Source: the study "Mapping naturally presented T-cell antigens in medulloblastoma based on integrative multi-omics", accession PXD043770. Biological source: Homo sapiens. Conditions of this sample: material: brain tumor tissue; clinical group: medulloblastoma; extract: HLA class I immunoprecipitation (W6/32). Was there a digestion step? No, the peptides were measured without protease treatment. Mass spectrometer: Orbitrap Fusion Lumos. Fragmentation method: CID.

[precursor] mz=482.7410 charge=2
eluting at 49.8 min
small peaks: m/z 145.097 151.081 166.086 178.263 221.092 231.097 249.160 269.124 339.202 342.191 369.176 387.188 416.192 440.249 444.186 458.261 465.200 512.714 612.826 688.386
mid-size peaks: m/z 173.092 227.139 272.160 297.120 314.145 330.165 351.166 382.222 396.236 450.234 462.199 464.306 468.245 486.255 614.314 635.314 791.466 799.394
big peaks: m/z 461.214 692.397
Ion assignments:
- 166.09: y1
- 351.17: y4
- 635.31: y7
- 231.10: b2
- 330.17: b3
- 387.19: b4
- 486.26: b5
- 614.31: b6
- 799.39: b9
- 462.20: y5-NH3
- 369.18: b4-H2O
- 468.25: b5-H2O
- 458.26: a5
- 314.15: internal QGGA
Putative peptide: TEVGVQGGAF
Conf.: 0.99
Other possibilities: nothing close
Modifications: none
Chemical formula: C42H65N11O15
Backbone bonds with an ion: 6 of 9
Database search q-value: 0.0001
Protein match: EH domain-containing protein 2 (EHD2, Q9NZN4)
Measured neutral mass: 963.467 Da
Order not shown by the fragments: T1-E2, G7-A9